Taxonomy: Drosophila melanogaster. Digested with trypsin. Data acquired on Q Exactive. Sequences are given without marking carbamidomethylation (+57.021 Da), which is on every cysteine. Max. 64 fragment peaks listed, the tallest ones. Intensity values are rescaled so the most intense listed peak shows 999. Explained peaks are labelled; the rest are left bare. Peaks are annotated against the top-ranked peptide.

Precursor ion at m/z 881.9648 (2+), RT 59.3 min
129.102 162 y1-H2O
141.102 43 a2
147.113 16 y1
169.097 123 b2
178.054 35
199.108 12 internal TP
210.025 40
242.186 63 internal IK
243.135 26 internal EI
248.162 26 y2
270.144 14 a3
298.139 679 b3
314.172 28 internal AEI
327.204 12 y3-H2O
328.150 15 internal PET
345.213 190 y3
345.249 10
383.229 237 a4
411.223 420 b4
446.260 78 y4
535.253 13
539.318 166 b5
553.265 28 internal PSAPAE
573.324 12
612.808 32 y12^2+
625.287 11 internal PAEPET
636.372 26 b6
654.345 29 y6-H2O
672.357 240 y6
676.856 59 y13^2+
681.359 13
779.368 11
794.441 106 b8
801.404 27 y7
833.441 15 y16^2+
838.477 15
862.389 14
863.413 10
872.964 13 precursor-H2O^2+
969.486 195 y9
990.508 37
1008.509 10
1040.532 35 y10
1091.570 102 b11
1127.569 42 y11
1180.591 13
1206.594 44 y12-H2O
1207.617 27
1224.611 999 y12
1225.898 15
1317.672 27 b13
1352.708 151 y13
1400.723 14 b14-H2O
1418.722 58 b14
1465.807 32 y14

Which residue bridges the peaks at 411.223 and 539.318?
The difference is 128.095, which corresponds to lysine (K), residue mass 128.095.

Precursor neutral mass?
With 1.00728 as the proton mass, (m/z − 1.00728) × 2 = 1761.915 Da.

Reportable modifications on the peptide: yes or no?
No modifications to list.

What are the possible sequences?
PAEIKPSAPAEPETPTK
Assignment confidence: 99%